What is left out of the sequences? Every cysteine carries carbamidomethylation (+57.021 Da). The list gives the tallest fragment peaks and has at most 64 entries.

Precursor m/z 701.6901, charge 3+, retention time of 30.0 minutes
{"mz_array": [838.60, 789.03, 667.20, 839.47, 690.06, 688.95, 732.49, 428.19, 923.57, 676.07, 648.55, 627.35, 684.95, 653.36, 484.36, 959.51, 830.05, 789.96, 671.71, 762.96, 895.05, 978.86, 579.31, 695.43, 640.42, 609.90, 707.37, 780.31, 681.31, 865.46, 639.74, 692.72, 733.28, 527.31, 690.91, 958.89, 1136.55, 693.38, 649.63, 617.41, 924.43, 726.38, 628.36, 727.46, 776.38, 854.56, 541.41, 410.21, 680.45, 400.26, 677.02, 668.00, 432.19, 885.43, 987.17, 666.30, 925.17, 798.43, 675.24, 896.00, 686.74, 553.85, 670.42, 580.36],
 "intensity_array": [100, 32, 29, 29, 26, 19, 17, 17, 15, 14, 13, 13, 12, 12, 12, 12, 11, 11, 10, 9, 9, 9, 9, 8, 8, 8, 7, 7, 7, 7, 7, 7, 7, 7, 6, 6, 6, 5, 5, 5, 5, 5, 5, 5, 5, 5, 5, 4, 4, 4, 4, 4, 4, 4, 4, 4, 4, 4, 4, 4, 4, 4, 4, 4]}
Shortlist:
  ADAGIVISASHNPYQFN[+0.9840]GIK | high, 95%
Modifications: deamidation on N17 | Theoretical neutral mass: 2102.0433 Da | Precursor mass error: +2.5 ppm | Explained intensity: 53% | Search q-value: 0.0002 | Protein: Phosphoglucosamine mutase (glmM, A0AAC9QWW3) | Protein positions: 91-110 | Taxon: Eubacterium limosum
Assignments:
432.19: y4
579.31: y5
707.37: y6
484.36: y8++
609.90: y10++
653.36: y11++
688.95: y12++
732.49: y13++
789.03: y14++
838.60: y15++
895.05: y16++
923.57: y17++
428.19: b5
527.31: b6
640.42: b7
798.43: b9
885.43: b10
1136.55: b12
617.41: b13++
762.96: b15++
978.86: b19++
410.21: b5-H2O
690.06: b14-H2O++
580.36: y5 M+1

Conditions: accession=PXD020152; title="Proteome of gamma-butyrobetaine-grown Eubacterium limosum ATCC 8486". Sample source (organism): Eubacterium limosum. The sample: strain: ATCC 8486; genome: CP019962.1; material: cells; treatment: gamma-butyrobetaine as growth substrate; dose: 50 mM; medium: defined anaerobic low salt medium. The peptides come from proteins digested with trypsin. Instrument of acquisition: Orbitrap Fusion. MS2 resolution: low (0.5 m/z tolerance).